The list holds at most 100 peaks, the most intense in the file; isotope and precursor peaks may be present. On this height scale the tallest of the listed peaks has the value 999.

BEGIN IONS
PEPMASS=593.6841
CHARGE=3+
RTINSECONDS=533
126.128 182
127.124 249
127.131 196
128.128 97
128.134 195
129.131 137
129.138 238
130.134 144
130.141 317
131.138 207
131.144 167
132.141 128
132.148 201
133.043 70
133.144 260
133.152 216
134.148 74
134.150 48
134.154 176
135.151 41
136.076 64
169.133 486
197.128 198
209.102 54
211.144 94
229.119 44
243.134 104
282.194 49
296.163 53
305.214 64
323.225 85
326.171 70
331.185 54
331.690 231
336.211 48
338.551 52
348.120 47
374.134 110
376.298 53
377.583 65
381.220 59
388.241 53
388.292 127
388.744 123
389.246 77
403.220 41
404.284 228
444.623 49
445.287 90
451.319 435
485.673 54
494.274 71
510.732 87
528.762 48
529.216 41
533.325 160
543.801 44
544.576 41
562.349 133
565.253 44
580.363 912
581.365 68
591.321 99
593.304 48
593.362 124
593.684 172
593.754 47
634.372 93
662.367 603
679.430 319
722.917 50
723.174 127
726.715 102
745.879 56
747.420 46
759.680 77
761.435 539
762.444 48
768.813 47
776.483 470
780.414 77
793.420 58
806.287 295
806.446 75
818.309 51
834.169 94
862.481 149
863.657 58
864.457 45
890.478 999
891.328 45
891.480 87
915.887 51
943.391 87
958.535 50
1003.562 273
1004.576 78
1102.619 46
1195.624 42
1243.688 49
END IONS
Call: [TMTpro]-VEEVELPVEK[TMTpro]
Confidence: very strong
Molecular formula: C68[13C]14H137N13[15N]4O25
Theoretical neutral mass: 1778.0323 Da
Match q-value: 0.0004
Measured neutral mass: 1778.030 Da
Order taken from the database: none
Ion assignments: 126.128: reporter ion, 127.124: reporter ion, 127.131: reporter ion, 128.128: reporter ion, 128.134: reporter ion, 129.131: reporter ion, 129.138: reporter ion, 130.134: reporter ion, 130.141: reporter ion, 131.138: reporter ion, 131.144: reporter ion, 132.141: reporter ion, 132.148: reporter ion, 133.144: reporter ion, 133.152: reporter ion, 134.148: reporter ion, 134.150: reporter ion, 134.154: reporter ion, 135.151: reporter ion, 169.133: PV-CO internal, 197.128: PV internal, 211.144: LP internal, 229.119: EV internal, 243.134: EL internal, 305.214: whole tag, 326.171: PVE internal, 388.744: y4++, 389.246: y4++ isotope, 404.284: b1, 445.287: y5++, 451.319: y1, 533.325: b2, 562.349: y2-H2O, 580.363: y2, 581.365: y2 isotope, 593.684: parent+++, 634.372: a3, 662.367: b3, 679.430: y3, 761.435: b4, 762.444: b4 isotope, 776.483: y4, 862.481: a5, 890.478: b5, 891.480: b5 isotope, 1003.562: b6

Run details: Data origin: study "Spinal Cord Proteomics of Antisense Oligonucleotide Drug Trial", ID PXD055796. Source organism: Homo sapiens. Recorded for this sample: run type: fraction series; material: spinal cord tissue; extract: high-pH reversed-phase peptide fraction; fraction: 60. Proteolysis was carried out with trypsin. How were the spectra acquired? On Orbitrap Astral, using HCD.